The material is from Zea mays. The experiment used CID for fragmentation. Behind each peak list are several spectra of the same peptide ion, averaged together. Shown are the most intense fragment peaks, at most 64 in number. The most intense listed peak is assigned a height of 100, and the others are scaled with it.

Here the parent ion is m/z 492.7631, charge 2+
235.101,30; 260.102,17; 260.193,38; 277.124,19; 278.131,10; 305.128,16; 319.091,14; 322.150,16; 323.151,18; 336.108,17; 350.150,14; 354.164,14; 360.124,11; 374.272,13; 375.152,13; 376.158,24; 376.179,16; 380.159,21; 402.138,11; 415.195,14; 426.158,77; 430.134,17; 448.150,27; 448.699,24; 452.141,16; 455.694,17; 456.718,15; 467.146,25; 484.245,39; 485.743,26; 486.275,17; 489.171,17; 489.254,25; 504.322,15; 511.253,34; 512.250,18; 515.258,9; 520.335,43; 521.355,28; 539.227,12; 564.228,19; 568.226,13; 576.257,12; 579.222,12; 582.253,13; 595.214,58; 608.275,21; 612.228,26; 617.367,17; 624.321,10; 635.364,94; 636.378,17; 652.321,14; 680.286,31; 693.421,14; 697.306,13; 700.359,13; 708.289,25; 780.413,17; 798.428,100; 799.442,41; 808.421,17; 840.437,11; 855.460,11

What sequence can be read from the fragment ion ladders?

Charge 2+ and m/z 492.7631 put the neutral mass of the precursor at 983.512 Da.

The y-ion series, read from the C-terminus, with a start of 19.018 (water plus a proton):
y2 260.193: +241.175 = tentatively K + L/I, order unknown
y4 520.335: +260.142 = tentatively F + L/I, order unknown
y5 635.364: +115.029 = D
y6 798.428: +163.064 = Y
From the last y ion up to MH+: 186.09 = W

Start at 1.007 (a proton) and follow the b series from the N-terminus:
b2 350.150: +349.143 = tentatively W + Y, order unknown
b4 612.228: +262.078 = tentatively D + F, or D + M(+15.99), or M + M, order unknown
(MH+ - H2O) less the final b ion: 354.28 = an unresolved gap

From b 612.228, y 520.335 and the neutral mass: 147.04 = F
From b 612.228, y 260.193 and the neutral mass: 113.11 = L/I

Together the steps give WYDFL(241.175 Da), with each open stretch written as its mass. Read L as L or I.

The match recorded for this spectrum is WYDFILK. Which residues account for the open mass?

241.175: LK, 241.179 by calculation
Peptide mass: 983.512 Da (calculated).

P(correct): 0.99
Ions assigned:
798.428,y6
635.364,y5
426.158,int(YDF)
520.335,y4
799.442,y6 isotope
484.245,precursor-NH3^2
260.193,y2
612.228,b4
617.367,y5-H2O
780.413,y6-H2O
636.378,y5 isotope
322.150,a2
376.179,int(DFI)
350.150,b2